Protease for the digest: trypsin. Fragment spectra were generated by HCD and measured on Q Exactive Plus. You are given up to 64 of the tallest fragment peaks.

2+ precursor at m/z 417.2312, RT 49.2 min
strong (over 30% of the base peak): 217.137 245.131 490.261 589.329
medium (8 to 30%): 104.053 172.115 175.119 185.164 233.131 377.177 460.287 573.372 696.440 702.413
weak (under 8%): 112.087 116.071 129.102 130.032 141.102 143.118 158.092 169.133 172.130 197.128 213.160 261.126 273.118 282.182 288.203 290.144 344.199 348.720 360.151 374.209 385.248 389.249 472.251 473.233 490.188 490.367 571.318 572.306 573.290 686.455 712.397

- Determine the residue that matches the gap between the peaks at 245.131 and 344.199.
  The spacing comes out at 99.068. That corresponds to valine (V), residue mass 99.068.

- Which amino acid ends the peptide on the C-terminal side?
  Arginine (R)

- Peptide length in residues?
  7 residues.

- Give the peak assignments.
  y1 +R = 175.119 | y2 +D = 290.144 | y3 +S = 377.177 | y4 +L = 490.261 | y5 +V = 589.329 | y6 +L = 702.413 | b2 +ML = 245.131 | b3 +V = 344.199 | y1-NH3 = 158.092 | y2-NH3 = 273.118 | y3-NH3 = 360.151 | y4-H2O = 472.251 | y4-NH3 = 473.233 | y5-H2O = 571.318 | y5-NH3 = 572.306 | a2 = 217.137 | internal-LV-CO = 185.164 | internal-LV = 213.160 | M immonium = 104.053 | R-NH3 immonium = 112.087

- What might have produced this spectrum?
  MLVLSDR
Match probability: 99%
Likely co-fragmented peptide: M[+15.9949]ILATLR [z=2] - b2 = 261.126 | y2 = 288.203 | b3 = 374.209 | y3 = 389.249 | y4 = 460.287 | y5 = 573.372 | y6 = 686.455